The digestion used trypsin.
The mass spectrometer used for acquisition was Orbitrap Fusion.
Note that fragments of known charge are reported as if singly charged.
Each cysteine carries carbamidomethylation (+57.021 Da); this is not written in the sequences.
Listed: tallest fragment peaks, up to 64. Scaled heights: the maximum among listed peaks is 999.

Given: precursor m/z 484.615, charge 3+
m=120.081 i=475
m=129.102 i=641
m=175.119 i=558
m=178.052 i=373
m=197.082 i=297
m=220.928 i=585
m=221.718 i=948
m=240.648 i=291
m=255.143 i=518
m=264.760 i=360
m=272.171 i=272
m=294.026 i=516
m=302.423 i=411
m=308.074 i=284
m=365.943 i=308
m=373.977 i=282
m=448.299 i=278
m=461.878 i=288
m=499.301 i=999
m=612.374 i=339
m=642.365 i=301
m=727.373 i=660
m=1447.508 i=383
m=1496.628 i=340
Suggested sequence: RVEVGEGLLNLPR
Est. probability: 0.90
Molecular formula: C63H110N20O19
Theoretical neutral mass: 1450.8256 Da
Order taken from the database: R1-G7, N10-L11
Peaks accounted for: b2-NH3^2 (120.08), y1 (175.12), y2-NH3 (255.14), y2 (272.17), y4 (499.30), y5 (612.37), b7 (727.37)